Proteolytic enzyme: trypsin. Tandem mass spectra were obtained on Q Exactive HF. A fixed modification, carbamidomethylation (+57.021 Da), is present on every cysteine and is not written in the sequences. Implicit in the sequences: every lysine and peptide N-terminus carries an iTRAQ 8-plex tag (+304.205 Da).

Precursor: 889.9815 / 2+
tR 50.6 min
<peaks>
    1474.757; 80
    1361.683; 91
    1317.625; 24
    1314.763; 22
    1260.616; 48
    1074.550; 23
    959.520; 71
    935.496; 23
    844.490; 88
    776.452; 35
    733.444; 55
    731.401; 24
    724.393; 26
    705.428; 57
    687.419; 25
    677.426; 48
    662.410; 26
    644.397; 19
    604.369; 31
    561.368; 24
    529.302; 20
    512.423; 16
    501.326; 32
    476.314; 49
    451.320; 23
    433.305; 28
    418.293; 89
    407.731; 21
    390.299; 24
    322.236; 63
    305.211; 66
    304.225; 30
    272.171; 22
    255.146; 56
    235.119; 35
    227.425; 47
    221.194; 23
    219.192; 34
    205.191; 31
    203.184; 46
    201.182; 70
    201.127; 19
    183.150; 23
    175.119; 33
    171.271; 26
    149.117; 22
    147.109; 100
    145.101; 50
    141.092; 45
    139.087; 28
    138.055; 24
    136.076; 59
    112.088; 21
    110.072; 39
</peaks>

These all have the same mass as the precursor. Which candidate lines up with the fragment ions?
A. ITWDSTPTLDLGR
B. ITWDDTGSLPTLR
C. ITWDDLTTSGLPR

Option: C; peptide: ITWDDLTTSGLPR. Matched b and y ions stand at 7 for A, 9 for B and 12 for C.

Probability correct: 99%
Assignments: imm(R-NH3) (112.088), y1 (175.119), y2-NH3 (255.146), y2 (272.171), whole tag (305.211), a1 (390.299), b1 (418.293), b2-H2O (501.326), y5 (529.302), a3 (677.426), b3-H2O (687.419), b3 (705.428), y7 (731.401), y8 (844.490), b5 (935.496), y9 (959.520), y10 (1074.550), y11 (1260.616), y12 (1361.683)